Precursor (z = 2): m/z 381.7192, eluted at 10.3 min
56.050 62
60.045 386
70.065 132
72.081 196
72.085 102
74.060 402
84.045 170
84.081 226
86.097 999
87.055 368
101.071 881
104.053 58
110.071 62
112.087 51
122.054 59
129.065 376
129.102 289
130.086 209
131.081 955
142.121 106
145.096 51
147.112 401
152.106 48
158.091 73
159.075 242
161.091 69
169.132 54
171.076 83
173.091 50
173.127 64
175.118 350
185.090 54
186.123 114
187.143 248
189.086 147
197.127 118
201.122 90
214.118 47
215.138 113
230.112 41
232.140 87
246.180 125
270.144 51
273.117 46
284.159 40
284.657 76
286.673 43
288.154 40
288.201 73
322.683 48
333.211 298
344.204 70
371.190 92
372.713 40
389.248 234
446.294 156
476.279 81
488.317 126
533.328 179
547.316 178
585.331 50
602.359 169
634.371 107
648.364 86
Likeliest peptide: GATSISVK
Probability: 99%
Mods: none
Theoretical neutral mass: 761.4283 Da
Intensity explained: 51%
Bonds covered: 6 of 7
From protein: Plastocyanin-like domain-containing protein (NITMOv2_3660, A0A0K2GHG0)
Location: 869-876
Taxon: Nitrospira moscoviensis
Measured neutral mass: 761.424 Da
Residues whose order the peaks leave open: G1-A2
Peak annotations: 147.11: y1 | 246.18: y2 | 333.21: y3 | 446.29: y4 | 533.33: y5 | 634.37: y6 | 129.07: b2 | 230.11: b3 | 129.10: y1-18 | 130.09: y1-17 | 215.14: y4-17^2+ | 344.20: y7-18^2+ | 101.07: a2 | 372.71: prec-18^2+ | 270.14: int. SIS-18 | 288.15: int. SIS | 60.05: immonium S | 72.08: immonium V | 74.06: immonium T | 84.08: immonium K-17 | 86.10: immonium L/I
Probable co-eluting peptide: SANVTLR (2+), giving 159.08: b2 | 175.12: y1 | 273.12: b3 | 288.20: y2 | 389.25: y3 | 488.32: y4 | 602.36: y5

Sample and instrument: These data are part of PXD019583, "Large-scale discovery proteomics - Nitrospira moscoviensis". The sample under study is from Nitrospira moscoviensis. Experimental condition: run type: fraction series; strain: M-1; genome: NZ_CP011801.1; material: cells; medium: NOB mineral salts medium with nitrite; setting: membrane bioreactor, steady state; extract: soluble protein fraction, high pH reversed-phase fractionated; fraction: high pH fraction 2. Enzymatic digestion was performed using trypsin. MS/MS acquired on Q Exactive.